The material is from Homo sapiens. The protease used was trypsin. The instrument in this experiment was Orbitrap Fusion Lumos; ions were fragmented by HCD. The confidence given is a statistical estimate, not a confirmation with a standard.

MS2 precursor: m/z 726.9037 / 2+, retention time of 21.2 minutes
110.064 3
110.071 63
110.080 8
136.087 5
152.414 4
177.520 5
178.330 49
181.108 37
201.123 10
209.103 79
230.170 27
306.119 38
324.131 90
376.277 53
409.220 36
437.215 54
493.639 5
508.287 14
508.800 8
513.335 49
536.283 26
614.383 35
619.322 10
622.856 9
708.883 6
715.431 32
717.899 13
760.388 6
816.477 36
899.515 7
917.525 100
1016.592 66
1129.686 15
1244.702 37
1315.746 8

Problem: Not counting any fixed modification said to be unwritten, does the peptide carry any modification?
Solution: Yes, it has a TMT 6/10/11-plex tag on K11.

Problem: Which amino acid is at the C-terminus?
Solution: Residue: lysine (K).

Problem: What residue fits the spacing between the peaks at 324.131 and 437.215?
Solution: The gap is 113.084, which matches leucine or isoleucine (L/I), residue mass 113.084.

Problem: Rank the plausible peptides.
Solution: HADIVTTTTHK(tmt) (almost certain, 99%)

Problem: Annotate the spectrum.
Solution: imm. H 110.071; a(2) 181.108; internal-VT 201.123; b(2) 209.103; tag ion 230.170; b(3)-H2O 306.119; b(3) 324.131; y(1) 376.277; a(4) 409.220; b(4) 437.215; a(5) 508.287; y(7)++ 508.800; y(2) 513.335; b(5) 536.283; y(3) 614.383; b(6)-H2O 619.322; y(9)++ 622.856; y(4) 715.431; p-H2O++ 717.899; y(5) 816.477; y(6)-H2O 899.515; y(6) 917.525; y(7) 1016.592; y(8) 1129.686; y(9) 1244.702; y(10) 1315.746

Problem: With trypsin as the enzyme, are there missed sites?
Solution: Missed sites: 0.